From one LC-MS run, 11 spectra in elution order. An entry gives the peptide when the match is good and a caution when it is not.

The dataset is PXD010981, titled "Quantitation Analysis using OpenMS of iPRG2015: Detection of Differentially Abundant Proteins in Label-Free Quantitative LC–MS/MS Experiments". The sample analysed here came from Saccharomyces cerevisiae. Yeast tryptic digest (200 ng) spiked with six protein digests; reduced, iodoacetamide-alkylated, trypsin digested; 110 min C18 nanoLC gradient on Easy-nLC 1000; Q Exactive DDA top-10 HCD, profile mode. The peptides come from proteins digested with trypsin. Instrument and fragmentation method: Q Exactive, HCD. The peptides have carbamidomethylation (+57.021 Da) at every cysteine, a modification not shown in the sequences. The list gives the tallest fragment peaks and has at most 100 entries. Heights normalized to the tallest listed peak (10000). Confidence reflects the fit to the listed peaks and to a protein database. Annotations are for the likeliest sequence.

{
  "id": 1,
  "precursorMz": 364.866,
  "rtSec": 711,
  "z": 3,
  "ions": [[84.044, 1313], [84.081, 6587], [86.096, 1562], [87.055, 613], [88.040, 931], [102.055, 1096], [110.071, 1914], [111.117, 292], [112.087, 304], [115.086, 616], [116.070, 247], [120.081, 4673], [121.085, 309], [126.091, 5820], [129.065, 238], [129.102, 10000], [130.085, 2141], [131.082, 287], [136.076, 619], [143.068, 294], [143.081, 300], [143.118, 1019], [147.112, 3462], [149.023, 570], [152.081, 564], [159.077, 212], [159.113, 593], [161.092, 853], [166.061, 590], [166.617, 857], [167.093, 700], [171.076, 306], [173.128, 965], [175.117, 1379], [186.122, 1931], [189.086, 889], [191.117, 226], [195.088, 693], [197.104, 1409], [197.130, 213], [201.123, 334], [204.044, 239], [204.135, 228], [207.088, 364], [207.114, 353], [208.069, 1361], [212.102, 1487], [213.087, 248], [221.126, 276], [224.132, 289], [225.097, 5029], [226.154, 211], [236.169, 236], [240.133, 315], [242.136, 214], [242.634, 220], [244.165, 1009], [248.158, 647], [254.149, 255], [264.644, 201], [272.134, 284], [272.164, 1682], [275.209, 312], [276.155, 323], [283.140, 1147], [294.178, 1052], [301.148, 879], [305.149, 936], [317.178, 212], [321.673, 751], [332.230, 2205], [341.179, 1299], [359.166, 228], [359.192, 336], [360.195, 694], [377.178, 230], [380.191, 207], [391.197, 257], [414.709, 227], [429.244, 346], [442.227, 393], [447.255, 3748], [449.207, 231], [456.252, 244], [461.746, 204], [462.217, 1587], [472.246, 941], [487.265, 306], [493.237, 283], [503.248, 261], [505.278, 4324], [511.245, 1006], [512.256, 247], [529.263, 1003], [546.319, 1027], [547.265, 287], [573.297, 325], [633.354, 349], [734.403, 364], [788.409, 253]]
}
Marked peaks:
mz,ion
147.11,y1 +K
275.21,y2 +K
332.23,y3 +G
166.62,y3^2+
447.26,y4 +D
224.13,y4^2+
546.32,y5 +V
633.35,y6 +S
317.18,y6^2+
734.40,y7 +T
461.75,y9^2+ +TS
272.16,b2 +K[Acetyl]T
359.19,b3 +S
547.27,b5 +TS
129.10,y1-H2O
130.09,y1-NH3
429.24,y4-H2O
254.15,b2-H2O
341.18,b3-H2O
442.23,b4-H2O
529.26,b5-H2O
143.12,a1
244.17,a2
301.15,DGK internal
84.08,imm. K-NH3
88.04,imm. D
126.09,imm. K(ac)-NH3
Leading candidate: K[Acetyl]TSTSVDGKK (80%); else [Acetyl]-KTSTSVDGKK (10%)

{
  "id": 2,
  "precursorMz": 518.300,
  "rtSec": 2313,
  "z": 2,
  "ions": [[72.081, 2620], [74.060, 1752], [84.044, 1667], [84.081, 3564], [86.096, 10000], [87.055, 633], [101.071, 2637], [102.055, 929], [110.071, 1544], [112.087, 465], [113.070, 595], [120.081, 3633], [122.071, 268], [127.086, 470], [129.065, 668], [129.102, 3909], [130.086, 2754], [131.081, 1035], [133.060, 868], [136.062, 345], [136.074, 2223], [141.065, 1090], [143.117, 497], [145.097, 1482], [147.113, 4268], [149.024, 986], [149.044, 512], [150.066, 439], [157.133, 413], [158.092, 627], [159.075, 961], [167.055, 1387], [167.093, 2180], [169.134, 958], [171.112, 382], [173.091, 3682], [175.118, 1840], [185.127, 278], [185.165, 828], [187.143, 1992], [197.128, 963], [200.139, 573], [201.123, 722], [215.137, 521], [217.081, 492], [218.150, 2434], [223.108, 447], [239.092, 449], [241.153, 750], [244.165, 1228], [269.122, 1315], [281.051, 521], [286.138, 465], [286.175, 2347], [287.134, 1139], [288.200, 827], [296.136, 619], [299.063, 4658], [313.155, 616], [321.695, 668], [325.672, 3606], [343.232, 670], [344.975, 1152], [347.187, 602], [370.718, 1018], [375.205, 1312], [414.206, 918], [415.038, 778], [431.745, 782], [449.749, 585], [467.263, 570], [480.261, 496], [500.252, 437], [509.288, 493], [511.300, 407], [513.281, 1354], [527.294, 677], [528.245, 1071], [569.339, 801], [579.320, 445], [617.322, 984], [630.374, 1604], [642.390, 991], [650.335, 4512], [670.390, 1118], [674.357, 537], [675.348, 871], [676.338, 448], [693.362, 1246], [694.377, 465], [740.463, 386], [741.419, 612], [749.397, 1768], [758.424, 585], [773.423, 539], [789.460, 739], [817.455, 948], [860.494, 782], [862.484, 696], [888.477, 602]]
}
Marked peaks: -
Leading candidate: no confident match

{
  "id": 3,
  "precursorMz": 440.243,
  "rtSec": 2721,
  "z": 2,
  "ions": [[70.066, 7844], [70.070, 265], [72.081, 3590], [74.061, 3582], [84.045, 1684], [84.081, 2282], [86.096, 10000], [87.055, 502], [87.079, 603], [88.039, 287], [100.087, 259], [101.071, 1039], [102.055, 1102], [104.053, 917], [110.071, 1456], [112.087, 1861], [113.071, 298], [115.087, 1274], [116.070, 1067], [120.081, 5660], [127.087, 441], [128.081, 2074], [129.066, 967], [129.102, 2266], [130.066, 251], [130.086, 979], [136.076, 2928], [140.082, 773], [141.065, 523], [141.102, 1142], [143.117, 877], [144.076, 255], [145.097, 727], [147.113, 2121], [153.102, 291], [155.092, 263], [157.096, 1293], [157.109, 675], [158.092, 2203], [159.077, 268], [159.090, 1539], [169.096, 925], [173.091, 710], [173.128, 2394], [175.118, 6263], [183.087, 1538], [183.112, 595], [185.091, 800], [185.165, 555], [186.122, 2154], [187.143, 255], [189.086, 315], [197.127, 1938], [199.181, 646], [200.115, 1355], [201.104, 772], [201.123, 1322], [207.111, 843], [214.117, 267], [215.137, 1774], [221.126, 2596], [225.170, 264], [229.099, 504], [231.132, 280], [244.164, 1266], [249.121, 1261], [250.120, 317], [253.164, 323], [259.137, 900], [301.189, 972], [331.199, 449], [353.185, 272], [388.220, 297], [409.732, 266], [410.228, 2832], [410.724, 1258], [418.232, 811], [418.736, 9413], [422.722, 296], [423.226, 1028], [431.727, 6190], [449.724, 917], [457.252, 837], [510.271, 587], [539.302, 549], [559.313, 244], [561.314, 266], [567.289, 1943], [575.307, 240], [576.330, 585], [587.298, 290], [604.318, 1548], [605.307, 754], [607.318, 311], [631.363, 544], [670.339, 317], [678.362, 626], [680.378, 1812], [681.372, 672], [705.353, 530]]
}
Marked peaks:
mz,ion
175.12,y1 +R
510.27,y4 +SFT
567.29,y5 +G
680.38,y6 +L
200.12,b1 +[Carbamyl]-R
457.25,b4 +LGS
604.32,b5 +F
353.19,b6^2+ +T
157.11,y1-H2O
158.09,y1-NH3
259.14,y2-NH3
587.30,b5-NH3
576.33,a5
431.73,p-NH3^2+
74.06,imm. T
86.10,imm. L/I
112.09,imm. R-NH3
120.08,imm. F
Leading candidate: [Carbamyl]-RLGSFTR (85%)

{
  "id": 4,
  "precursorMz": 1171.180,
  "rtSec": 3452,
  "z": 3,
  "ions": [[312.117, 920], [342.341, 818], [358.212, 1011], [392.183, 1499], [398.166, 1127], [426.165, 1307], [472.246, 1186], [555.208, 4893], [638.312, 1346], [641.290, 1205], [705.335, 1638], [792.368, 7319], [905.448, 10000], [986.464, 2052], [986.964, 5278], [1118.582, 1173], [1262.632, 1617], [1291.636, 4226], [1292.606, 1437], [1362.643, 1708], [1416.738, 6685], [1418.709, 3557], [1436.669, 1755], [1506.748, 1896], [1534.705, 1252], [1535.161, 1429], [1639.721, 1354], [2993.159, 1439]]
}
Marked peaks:
mz,ion
705.34,y6
792.37,y7 +S
905.45,y8 +L
1118.58,y10 +NV
1262.63,y12 +GS
1436.67,y14 +SS
1362.64,y26^2+
1534.71,y15-NH3
312.12,b3-H2O
426.17,b4-H2O
555.21,b5-H2O
Leading candidate: EEANEVDNLRDNGQNSSSDSSGSNVLSNEDSIK picked at isotope +1 (30%); else EEANEVDNLRDN[Deamidated]GQNSSSDSSGSNVLSNEDSIK (20%)

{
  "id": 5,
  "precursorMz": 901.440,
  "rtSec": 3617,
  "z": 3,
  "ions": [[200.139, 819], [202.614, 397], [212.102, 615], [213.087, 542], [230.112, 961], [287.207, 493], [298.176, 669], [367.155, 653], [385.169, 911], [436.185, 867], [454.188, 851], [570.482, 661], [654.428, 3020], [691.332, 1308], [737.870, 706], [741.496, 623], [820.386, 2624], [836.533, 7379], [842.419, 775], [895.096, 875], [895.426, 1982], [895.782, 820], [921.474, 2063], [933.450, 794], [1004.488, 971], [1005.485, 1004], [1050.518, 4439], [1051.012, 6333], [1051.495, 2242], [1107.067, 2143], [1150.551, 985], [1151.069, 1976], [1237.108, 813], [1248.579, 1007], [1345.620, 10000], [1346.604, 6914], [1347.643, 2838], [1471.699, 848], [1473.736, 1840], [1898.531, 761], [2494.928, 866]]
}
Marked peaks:
mz,ion
691.33,y7
820.39,y8 +E
933.45,y9 +I
1004.49,y10 +A
1248.58,y12 +ED
1345.62,y13 +P
1473.74,y14 +K
921.47,y18^2+
1051.01,y21^2+ +GN[Deamidated]S
1151.07,y23^2+ +SI
1237.11,y25^2+ +AT
230.11,b2 +QT
212.10,b2-H2O
213.09,b2-NH3
385.17,b4-NH3
895.43,p-H2O^3+
895.78,p-NH3^3+
200.14,AK internal
298.18,PVT internal
1005.49,y10 13C
Leading candidate: QTATSIGN[Deamidated]SPVTAKPEDAIESASPSSR (55%); else QTATSIGNSPVTAKPEDAIESASPSSR picked at isotope +1 (5%)

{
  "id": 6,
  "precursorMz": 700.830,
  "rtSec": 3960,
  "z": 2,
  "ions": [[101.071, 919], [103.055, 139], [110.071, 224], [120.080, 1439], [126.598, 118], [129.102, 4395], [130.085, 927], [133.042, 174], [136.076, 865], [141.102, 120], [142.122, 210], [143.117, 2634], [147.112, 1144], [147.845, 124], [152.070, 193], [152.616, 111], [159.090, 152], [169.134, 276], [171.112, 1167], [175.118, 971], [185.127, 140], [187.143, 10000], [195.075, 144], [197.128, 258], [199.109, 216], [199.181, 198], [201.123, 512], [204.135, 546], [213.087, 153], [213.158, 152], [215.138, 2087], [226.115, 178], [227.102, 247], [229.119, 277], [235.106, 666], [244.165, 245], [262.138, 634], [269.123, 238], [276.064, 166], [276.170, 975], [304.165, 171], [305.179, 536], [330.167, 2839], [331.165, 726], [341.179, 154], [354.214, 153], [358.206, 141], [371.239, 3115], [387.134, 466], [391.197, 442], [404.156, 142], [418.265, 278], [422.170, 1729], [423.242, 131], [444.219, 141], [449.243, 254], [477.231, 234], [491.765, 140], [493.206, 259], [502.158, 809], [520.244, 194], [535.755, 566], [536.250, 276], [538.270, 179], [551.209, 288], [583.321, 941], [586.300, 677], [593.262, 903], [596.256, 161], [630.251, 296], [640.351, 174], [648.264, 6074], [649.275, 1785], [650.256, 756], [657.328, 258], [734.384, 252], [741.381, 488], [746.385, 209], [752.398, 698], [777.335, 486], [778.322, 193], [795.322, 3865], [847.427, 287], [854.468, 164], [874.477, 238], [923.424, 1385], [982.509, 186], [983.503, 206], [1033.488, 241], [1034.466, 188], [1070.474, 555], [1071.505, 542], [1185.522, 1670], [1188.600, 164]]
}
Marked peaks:
mz,ion
147.11,y1 +K
262.14,y2 +D
422.17,y3 +C
551.21,y4 +E
648.26,y5 +P
795.32,y6 +F
923.42,y7 +K
535.76,y8^2+ +F
1185.52,y9 +D
593.26,y9^2+
215.14,b2 +TI
330.17,b3 +D
477.23,b4 +F
752.40,b6 +KF
129.10,y1-H2O
130.09,y1-NH3
404.16,y3-H2O
630.25,y5-H2O
197.13,b2-H2O
734.38,b6-H2O
187.14,a2
199.11,PE-CO internal
201.12,ID-CO internal
227.10,PE internal
229.12,ID internal
276.06,CD internal
276.17,FK internal
387.13,PEC internal
391.20,DFK internal
502.16,PECD internal
120.08,imm. F
133.04,imm. C(cam)
Leading candidate: TIDFKFPECDK picked at isotope +1 (99%)

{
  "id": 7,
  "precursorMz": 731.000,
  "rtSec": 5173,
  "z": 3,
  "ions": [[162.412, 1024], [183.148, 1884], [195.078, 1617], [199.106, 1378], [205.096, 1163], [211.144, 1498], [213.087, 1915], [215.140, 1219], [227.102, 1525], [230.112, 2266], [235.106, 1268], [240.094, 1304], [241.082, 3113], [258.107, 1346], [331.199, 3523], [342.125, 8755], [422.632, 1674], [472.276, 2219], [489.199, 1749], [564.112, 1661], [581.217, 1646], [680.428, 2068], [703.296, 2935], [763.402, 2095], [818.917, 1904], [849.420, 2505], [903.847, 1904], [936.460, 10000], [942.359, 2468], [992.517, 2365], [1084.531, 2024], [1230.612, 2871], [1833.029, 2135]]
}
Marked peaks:
mz,ion
331.20,y3 +PSK
849.42,y8
936.46,y9 +S
1230.61,y11 +FF
258.11,b2 +QE
240.09,b2-H2O
241.08,b2-NH3
581.22,b5-H2O
230.11,a2
342.13,PED internal
489.20,PEDF internal
Leading candidate: QEPEDFVDFFSSESSKPSK picked at isotope +1 (90%)

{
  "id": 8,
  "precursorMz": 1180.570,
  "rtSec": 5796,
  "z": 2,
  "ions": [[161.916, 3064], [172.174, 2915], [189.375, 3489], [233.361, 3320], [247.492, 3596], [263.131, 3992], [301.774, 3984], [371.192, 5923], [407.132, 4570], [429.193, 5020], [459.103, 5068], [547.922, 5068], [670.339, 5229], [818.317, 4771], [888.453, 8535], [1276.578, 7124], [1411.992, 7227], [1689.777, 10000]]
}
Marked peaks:
mz,ion
888.45,y8
1276.58,y11 +CDI
1689.78,y14 +WNL
429.19,b4
670.34,b6 +QI
371.19,LEQ internal
Leading candidate: ADLEQIWNLCDINNTGQLNK picked at isotope +1 (60%)

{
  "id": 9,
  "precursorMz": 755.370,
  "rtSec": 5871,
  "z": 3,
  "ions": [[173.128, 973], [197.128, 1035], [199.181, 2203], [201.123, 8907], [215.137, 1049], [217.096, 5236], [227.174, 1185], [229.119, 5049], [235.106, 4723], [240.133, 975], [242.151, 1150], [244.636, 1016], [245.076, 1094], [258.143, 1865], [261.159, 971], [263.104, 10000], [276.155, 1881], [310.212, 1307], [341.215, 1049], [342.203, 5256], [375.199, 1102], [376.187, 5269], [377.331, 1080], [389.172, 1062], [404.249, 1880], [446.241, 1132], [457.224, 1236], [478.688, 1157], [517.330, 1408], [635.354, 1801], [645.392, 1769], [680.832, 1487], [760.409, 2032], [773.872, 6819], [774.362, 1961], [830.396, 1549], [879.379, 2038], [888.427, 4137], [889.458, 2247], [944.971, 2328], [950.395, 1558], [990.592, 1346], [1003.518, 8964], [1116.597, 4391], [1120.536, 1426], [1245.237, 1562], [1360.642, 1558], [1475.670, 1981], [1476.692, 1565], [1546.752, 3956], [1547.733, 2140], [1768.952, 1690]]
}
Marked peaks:
mz,ion
276.16,y2 +EK
404.25,y3 +K
517.33,y4 +I
645.39,y5 +Q
760.41,y6 +D
889.46,y7 +E
1003.52,y8 +N
1116.60,y9 +L
1360.64,y11 +ED
680.83,y11^2+
1475.67,y12 +D
1546.75,y13 +A
773.87,y13^2+
830.40,y14^2+ +I
263.10,b2 +FD
376.19,b3 +L
258.14,y2-H2O
235.11,a2
199.18,LL-CO internal
201.12,DL-CO internal
227.17,LL internal
229.12,DL internal
242.15,QI internal
245.08,DE internal
342.20,DLL internal
Leading candidate: FDLLDIADEDLNEDQIKEK picked at isotope +1 (99%)

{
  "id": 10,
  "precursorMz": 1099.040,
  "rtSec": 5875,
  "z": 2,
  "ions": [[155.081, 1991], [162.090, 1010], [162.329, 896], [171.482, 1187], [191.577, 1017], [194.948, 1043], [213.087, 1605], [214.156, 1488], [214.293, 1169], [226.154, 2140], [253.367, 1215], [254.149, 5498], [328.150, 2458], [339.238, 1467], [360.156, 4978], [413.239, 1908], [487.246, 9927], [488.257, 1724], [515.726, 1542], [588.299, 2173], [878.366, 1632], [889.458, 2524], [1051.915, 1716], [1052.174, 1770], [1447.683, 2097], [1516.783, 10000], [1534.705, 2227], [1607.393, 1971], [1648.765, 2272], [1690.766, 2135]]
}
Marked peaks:
mz,ion
487.25,y4
588.30,y5 +T
889.46,y8 +STL
1447.68,y12
1534.71,y13 +S
254.15,PGV internal
413.24,TLTP internal
Leading candidate: FFPGVISQEWDSTLTPNEK picked at isotope +2 (90%)

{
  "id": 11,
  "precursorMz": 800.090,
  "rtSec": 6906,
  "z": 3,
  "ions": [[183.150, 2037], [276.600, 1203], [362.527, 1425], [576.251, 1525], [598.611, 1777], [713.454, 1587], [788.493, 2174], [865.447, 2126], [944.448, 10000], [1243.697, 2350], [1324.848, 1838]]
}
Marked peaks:
mz,ion
944.45,y8
865.45,b7
1243.70,b11
Leading candidate: LWSILDHPAPLPIPASTYFMK picked at isotope +1 (60%)